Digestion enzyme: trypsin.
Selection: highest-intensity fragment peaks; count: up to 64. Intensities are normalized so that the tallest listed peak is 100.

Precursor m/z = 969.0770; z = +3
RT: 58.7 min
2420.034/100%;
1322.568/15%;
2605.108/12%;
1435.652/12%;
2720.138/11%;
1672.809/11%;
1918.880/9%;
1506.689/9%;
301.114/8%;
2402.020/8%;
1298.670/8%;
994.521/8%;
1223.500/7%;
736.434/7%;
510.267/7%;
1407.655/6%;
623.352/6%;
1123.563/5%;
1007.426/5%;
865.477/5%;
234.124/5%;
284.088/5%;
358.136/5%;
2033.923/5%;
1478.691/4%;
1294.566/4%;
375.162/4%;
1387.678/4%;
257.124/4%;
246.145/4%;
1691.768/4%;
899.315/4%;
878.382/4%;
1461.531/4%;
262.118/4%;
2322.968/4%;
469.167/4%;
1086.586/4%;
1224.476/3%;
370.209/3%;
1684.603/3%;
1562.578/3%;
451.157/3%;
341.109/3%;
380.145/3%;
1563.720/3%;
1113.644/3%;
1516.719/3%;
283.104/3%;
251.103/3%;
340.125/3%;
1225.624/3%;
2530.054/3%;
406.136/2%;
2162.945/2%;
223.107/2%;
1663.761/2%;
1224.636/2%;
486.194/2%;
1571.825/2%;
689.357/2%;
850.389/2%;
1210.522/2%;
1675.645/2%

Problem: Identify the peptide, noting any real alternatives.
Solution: GQDGQPC(cam)EDMDREYTEEELISFTR (high, 99%)

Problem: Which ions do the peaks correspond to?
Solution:
  283.104 b3-H2O
  284.088 b3-NH3
  301.114 b3
  340.125 b4-H2O
  341.109 b4-NH3
  358.136 b4
  469.167 b5-NH3
  486.194 b5
  510.267 y4
  623.352 y5
  736.434 y6
  865.477 y7
  994.521 y8
  1123.563 y9
  1210.522 y19(2+)
  1387.678 y11
  1516.719 y12
  1672.809 y13
  1918.880 y15
  2033.923 y16
  2162.945 y17
  2322.968 y18
  2402.020 y19-H2O
  2420.034 y19
  2605.108 y21
  2720.138 y22

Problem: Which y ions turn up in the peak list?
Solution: y4, y5, y6, y7, y8, y9, y11, y12, y13, y15, y16, y17, y18, y19, y21 and y22.

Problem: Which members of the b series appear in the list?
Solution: b3, b4 and b5.